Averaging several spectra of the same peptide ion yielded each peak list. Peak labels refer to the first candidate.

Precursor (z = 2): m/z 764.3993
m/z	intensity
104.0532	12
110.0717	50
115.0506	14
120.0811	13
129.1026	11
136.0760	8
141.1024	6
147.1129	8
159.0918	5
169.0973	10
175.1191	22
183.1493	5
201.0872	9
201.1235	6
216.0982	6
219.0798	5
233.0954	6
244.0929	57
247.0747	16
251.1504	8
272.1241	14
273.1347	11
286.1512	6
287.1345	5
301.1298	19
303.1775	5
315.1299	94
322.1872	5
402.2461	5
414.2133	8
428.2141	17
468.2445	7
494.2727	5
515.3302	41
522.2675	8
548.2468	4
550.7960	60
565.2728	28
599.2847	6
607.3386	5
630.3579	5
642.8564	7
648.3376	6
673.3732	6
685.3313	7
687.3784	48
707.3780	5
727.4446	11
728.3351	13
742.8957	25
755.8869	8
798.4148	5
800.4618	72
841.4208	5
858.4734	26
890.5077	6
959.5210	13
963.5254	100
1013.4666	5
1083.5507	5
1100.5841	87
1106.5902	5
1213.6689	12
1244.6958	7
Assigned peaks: 175.12 is y1; 303.18 is y2; 402.25 is y3; 515.33 is y4; 630.36 is y5; 687.38 is y6; 800.46 is y7; 963.53 is y8; 1100.58 is y9; 550.80 is y9^2; 1213.67 is y10; 607.34 is y10^2; 642.86 is y11^2; 707.38 is y12^2; 115.05 is b1; 244.09 is b2; 315.13 is b3; 428.21 is b4; 565.27 is b5; 728.34 is b6; 841.42 is b7; 1013.47 is b9; 286.15 is y2-NH3; 1083.55 is y9-NH3; 216.10 is a2; 287.13 is a3; 755.89 is precursor-NH3^2; 201.09 is int. EA; 251.15 is int. IH; 273.13 is int. HY-CO; 301.13 is int. HY; 322.19 is int. AIH; 414.21 is int. IHY; 110.07 is immonium H; 136.08 is immonium Y
Sequence: [Carbamyl]-AEAIHYIGDLVQR
Conf.: 0.99
Alternatives: -
Modifications: carbamylation on the N-terminus | Species: Escherichia coli

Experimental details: Origin (species): Escherichia coli. Peptide fragmentation: HCD.